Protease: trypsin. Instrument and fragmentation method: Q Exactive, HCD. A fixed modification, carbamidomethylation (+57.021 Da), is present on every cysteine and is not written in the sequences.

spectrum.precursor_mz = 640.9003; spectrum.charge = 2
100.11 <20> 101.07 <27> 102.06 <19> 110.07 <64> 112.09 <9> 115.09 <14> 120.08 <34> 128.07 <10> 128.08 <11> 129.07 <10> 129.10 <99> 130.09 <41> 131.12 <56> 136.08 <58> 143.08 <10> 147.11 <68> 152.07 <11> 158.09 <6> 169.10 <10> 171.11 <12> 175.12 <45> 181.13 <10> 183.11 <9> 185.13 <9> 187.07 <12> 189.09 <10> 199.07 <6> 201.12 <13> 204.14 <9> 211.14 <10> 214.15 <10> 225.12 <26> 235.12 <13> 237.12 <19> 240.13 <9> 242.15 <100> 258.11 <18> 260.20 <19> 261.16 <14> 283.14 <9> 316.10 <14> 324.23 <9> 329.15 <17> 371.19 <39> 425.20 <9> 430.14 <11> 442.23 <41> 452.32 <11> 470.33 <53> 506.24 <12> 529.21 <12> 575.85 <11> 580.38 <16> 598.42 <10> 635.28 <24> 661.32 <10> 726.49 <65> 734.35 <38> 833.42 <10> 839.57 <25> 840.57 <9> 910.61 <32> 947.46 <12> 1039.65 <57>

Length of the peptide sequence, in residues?
12 amino acid residues.

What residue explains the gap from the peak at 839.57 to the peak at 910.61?
Observed difference: 71.04. Matching residue: alanine (A). Residue mass: 71.04.

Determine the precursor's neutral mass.
Computed: 1279.786 Da. Method: (m/z − 1.00728) × 2.

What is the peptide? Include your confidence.
IQEAIGAKPLIK, confident, 99%

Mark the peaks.
101.07 is immonium Q; 102.06 is immonium E; 129.07 is int(GA); 129.10 is y1-H2O; 130.09 is y1-NH3; 147.11 is y1; 171.11 is int(IG); 185.13 is int(AI); 211.14 is int(PL); 214.15 is a2; 225.12 is b2-NH3; 242.15 is b2; 258.11 is int(QE); 260.20 is y2; 324.23 is int(PLI); 329.15 is int(QEA); 371.19 is b3; 425.20 is b4-NH3; 442.23 is b4; 452.32 is y4-H2O; 470.33 is y4; 575.85 is y11-NH3++; 598.42 is y5; 726.49 is y7; 839.57 is y8; 910.61 is y9; 1039.65 is y10
Apparently also in the isolation window: EGM[Oxidation]NVVEAMER (2+), giving 175.12 is y1; 187.07 is b2; 506.24 is y4; 635.28 is y5; 734.35 is y6; 833.42 is y7; 947.46 is y8